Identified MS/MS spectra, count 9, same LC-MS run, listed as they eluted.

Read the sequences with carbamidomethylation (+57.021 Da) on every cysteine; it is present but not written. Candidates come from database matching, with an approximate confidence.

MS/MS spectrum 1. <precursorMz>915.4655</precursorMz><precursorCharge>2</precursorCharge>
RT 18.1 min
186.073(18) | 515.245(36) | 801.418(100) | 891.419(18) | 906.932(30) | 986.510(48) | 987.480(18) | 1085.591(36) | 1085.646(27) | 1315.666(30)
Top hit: LSENAETVGKPELESAR
Estimated confidence: 90%
Monoisotopic mass: 1828.9167 Da | Error: -0.1 ppm | Backbone bonds with an ion: 4 of 16 | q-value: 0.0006 | Order taken from the database: L1-A5, E6-T7, G9-K10, P11-R17
Fragment annotation: 515.245: b5; 801.418: y7; 986.510: y9; 1085.591: y10; 1315.666: y12

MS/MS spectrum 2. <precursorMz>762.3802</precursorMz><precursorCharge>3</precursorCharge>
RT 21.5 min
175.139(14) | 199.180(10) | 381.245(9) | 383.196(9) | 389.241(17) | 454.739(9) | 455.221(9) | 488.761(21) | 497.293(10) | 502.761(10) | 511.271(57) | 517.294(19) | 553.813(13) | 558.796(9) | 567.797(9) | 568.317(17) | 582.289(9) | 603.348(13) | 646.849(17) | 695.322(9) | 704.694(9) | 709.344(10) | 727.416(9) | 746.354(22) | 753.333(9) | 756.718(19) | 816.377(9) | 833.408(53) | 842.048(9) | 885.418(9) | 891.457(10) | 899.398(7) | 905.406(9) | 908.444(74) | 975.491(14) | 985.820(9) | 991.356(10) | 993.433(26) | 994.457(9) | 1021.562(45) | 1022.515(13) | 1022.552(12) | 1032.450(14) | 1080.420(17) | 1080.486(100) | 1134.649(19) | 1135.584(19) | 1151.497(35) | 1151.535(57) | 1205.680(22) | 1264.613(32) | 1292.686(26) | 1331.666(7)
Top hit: AVRPSPEGNLLASCSNDQTIR
Estimated confidence: 90%
Monoisotopic mass: 2284.1230 Da | Error: -1.8 ppm | Backbone bonds with an ion: 7 of 20 | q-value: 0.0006 | Order taken from the database: A1-G8, S15-R21
Fragment annotation: 454.739: b9^2; 502.761: b10-NH3^2; 511.271: b10^2; 646.849: b13^2; 746.354: y13^2; 756.718: prec-NH3^3; 816.377: y7-NH3; 833.408: y7; 908.444: b9; 993.433: y8; 1021.562: b10; 1080.486: y9; 1134.649: b11; 1151.497: y10; 1205.680: b12; 1264.613: y11; 1292.686: b13

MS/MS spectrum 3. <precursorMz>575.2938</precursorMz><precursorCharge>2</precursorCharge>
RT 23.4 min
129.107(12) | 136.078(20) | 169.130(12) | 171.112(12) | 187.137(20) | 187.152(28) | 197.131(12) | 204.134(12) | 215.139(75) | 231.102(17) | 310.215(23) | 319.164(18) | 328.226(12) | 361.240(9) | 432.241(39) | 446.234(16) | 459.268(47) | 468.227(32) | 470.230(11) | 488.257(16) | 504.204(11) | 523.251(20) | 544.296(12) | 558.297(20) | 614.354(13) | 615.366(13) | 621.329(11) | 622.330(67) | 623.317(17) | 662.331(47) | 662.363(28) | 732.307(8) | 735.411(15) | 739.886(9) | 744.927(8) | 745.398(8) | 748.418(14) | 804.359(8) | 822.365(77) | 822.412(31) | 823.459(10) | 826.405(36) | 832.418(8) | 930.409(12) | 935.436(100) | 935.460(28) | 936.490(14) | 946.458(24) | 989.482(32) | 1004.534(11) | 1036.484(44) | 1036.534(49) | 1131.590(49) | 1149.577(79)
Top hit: LTLCTELDGK
Estimated confidence: 99%
Monoisotopic mass: 1148.5747 Da | Error: -1.5 ppm | Backbone bonds with an ion: 7 of 9 | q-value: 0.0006 | Taxon: Opisthorchis viverrini | Order taken from the database: T5-E6, G9-K10
Fragment annotation: 197.131: b2-H2O; 204.134: y2; 215.139: b2; 310.215: b3-H2O; 319.164: y3; 328.226: b3; 432.241: y4; 468.227: y8^2; 488.257: b4; 662.331: y6; 804.359: y7-H2O; 822.365: y7; 935.460: y8; 946.458: b8; 1036.484: y9; 1149.577: prec

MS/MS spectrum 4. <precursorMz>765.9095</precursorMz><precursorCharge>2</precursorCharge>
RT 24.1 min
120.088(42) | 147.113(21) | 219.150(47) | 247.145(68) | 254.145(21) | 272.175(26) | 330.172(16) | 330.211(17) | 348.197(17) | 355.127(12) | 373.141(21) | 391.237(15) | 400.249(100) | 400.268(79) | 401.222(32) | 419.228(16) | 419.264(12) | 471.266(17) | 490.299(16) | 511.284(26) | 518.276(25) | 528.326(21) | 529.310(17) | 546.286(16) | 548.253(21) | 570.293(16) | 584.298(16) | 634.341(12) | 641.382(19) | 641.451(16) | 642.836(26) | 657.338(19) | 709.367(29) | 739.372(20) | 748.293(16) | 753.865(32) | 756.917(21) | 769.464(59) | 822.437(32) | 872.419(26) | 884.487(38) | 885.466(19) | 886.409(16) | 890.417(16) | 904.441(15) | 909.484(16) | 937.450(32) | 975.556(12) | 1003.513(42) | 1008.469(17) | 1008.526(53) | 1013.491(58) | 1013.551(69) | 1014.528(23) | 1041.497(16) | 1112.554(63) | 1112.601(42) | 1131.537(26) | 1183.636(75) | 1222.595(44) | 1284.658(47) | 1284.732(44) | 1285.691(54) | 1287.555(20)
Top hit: FVTAVEDQLQPGVK
Estimated confidence: 99%
Monoisotopic mass: 1529.8090 Da | Error: -2.9 ppm | Backbone bonds with an ion: 9 of 13 | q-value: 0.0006 | Order taken from the database: F1-V2, V5-E6, P11-V13
Fragment annotation: 147.113: y1; 219.150: a2; 247.145: b2; 348.197: b3; 391.237: a4; 400.249: y4; 401.222: b4-H2O; 419.228: b4; 511.284: y5-NH3; 634.341: y12-NH3^2; 642.836: y12^2; 756.917: prec-H2O^2; 769.464: y7; 872.419: b8-H2O; 884.487: y8; 890.417: b8; 1003.513: b9; 1112.601: y10; 1183.636: y11; 1284.658: y12

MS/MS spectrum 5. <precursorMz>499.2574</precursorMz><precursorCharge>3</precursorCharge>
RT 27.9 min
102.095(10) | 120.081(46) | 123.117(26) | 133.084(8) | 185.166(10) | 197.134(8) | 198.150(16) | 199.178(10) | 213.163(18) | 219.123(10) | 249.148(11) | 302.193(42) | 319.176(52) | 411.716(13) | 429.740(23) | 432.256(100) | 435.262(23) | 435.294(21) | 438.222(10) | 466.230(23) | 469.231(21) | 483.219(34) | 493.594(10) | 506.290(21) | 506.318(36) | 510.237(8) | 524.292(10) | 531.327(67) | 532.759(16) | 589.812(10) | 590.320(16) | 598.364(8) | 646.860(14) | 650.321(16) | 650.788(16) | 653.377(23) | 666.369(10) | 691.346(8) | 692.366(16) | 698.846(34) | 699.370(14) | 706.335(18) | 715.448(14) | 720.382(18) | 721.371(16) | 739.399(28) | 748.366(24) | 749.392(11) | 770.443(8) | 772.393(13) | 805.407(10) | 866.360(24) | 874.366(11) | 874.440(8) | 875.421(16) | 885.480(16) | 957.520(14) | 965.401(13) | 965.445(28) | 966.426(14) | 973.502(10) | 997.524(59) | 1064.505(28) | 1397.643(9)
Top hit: VPWHDIGCVLSGR
Estimated confidence: 90%
Monoisotopic mass: 1494.7402 Da | Error: +6.8 ppm | Backbone bonds with an ion: 7 of 12 | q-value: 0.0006 | Order taken from the database: W3-I6, S11-R13
Fragment annotation: 319.176: y3; 432.256: y4; 466.230: y12^3; 483.219: b8^2; 531.327: y5; 532.759: b9^2; 650.321: y11^2; 691.346: y6; 698.846: y12^2; 706.335: int(PWHDIG); 720.382: a6; 748.366: b6; 805.407: b7; 965.445: b8; 1064.505: b9

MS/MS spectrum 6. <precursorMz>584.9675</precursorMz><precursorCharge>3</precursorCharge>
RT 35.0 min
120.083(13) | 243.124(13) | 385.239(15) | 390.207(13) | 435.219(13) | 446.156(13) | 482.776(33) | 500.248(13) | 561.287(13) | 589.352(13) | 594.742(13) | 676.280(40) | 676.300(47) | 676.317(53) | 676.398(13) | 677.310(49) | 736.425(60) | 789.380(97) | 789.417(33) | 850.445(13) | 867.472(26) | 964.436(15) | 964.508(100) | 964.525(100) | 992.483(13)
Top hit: RFEQDLPMFELLSK
Estimated confidence: 90%
Monoisotopic mass: 1751.8916 Da | Error: -6.3 ppm | Backbone bonds with an ion: 6 of 13 | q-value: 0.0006 | Order taken from the database: R1-Q4, E10-K14
Fragment annotation: 120.083: imm. F; 435.219: b7-NH3^2; 500.248: b8-H2O^2; 561.287: b4; 589.352: y5; 676.300: b5; 736.425: y6; 789.380: b6; 850.445: y7-NH3; 867.472: y7; 964.525: y8

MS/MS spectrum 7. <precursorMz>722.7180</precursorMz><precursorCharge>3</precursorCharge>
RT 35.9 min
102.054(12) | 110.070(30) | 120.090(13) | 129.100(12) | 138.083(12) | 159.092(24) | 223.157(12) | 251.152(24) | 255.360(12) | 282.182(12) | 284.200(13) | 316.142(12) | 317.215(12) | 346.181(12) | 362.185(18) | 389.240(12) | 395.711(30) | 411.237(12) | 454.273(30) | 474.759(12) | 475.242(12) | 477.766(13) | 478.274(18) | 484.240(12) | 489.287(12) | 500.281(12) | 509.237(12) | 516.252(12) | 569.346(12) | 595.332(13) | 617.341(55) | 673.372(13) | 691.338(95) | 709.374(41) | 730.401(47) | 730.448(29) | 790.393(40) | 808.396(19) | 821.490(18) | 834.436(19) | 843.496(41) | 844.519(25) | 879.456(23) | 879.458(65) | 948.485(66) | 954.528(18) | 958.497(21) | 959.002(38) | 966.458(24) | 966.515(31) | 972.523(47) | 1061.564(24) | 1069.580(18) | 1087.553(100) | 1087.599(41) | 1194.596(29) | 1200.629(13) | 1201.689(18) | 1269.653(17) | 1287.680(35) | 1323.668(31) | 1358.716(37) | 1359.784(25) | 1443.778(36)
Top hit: HLEEISVASLDELIYHGLK
Estimated confidence: 99%
Monoisotopic mass: 2165.1368 Da | Error: -2.2 ppm | Backbone bonds with an ion: 10 of 18 | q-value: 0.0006 | Order taken from the database: H1-L2, I5-V7, S9-L10, G17-K19
Fragment annotation: 102.054: imm. E; 110.070: imm. H; 223.157: a2; 251.152: b2; 317.215: y3; 362.185: b3-H2O; 395.711: b7-H2O^2; 454.273: y4; 477.766: y8-H2O^2; 478.274: y8-NH3^2; 509.237: b4; 617.341: y5; 691.338: b6-H2O; 843.496: y7; 879.458: b8; 948.485: b9-H2O; 954.528: y8-H2O; 958.497: y17^2; 959.002: y17^2 13C; 1061.564: b10-H2O; 1069.580: y9-H2O; 1087.599: y9; 1194.596: b11; 1287.680: y11; 1323.668: b12; 1358.716: y12

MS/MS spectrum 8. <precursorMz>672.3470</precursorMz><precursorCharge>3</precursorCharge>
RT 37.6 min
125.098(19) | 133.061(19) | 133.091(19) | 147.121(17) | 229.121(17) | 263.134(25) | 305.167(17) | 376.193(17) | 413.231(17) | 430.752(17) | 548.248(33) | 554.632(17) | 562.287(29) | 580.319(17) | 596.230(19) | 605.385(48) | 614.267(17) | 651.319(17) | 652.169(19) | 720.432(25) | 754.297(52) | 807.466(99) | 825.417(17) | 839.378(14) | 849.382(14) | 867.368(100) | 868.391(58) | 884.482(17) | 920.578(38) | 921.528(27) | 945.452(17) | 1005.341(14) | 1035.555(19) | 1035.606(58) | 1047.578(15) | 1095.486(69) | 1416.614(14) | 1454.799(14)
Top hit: AEHEESALLDLSDLVFVK
Estimated confidence: 90%
Monoisotopic mass: 2014.0259 Da | Error: -3.3 ppm | Backbone bonds with an ion: 7 of 17 | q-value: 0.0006 | Order taken from the database: A1-E5, S6-A7, D13-K18
Fragment annotation: 548.248: b10^2; 596.230: b5; 720.432: y6; 754.297: b7; 807.466: y7; 849.382: b8-H2O; 867.368: b8; 1035.555: y9; 1095.486: b10

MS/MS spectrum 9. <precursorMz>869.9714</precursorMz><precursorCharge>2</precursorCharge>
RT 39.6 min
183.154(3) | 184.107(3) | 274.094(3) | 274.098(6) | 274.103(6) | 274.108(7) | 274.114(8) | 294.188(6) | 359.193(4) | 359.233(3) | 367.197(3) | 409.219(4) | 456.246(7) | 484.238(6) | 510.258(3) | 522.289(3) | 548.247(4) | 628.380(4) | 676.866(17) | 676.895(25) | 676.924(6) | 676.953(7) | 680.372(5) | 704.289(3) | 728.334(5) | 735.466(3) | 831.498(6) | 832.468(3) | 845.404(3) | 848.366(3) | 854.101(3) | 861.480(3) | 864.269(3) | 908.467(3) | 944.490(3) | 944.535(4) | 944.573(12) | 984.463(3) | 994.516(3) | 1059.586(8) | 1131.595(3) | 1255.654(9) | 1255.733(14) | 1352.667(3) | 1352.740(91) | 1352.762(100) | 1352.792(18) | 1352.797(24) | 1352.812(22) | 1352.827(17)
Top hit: SGEIPPVDLPFLDLAR
Estimated confidence: 90%
Monoisotopic mass: 1737.9301 Da | Error: -1.1 ppm | Backbone bonds with an ion: 7 of 15 | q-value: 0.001 | Taxon: Opisthorchis viverrini | Order taken from the database: S1-E3, P6-V7, P10-D13, L14-R16
Fragment annotation: 274.103: b3; 359.233: y3; 456.246: a5; 484.238: b5; 676.895: y12^2; 680.372: b7; 908.467: b9; 944.573: y8; 1059.586: y9; 1352.762: y12

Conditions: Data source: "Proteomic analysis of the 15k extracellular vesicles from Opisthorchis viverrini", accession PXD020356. Sample: Opisthorchis viverrini. The study characterises the proteome of the larger extracellular vesicles (microvesicles pelleting at 15,000 g) released by the liver fluke Opisthorchis viverrini. Vesicles were split into surface-exposed peptides, luminal cargo and membrane-associated proteins, and each fraction was analysed by LC-MS/MS. Experimental condition: material: extracellular vesicles pelleting at 15,000 g (microvesicles); extract: EV cargo (luminal) proteins. Digestion protease: trypsin. Acquired on TripleTOF 6600.